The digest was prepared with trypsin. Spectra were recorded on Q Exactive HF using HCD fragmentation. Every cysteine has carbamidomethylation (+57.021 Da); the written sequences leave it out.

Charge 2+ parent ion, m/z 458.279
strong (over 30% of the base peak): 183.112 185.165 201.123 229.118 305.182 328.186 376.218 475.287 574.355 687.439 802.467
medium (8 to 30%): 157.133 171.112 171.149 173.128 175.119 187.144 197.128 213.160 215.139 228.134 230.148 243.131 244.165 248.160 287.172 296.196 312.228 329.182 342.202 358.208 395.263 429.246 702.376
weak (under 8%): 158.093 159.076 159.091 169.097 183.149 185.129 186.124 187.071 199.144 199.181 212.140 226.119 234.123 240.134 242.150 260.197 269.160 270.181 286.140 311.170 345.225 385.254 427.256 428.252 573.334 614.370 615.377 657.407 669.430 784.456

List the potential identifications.
1) LDLVVAGTK - 0.99

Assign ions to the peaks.
  248.160 y2
  305.182 y3
  376.218 y4
  475.287 y5
  574.355 y6
  687.439 y7
  802.467 y8
  229.118 b2
  342.202 b3
  230.148 y2-H2O
  287.172 y3-H2O
  358.208 y4-H2O
  669.430 y7-H2O
  784.456 y8-H2O
  201.123 a2
  159.076 internal-GT
  171.112 internal-VA
  171.149 internal-VV-CO
  185.165 internal-LV-CO
  199.144 internal-VV
  213.160 internal-LV
  228.134 internal-VAG
  270.181 internal-VVA
  312.228 internal-LVV
  328.186 internal-DLV
  329.182 internal-VAGT
  427.256 internal-DLVV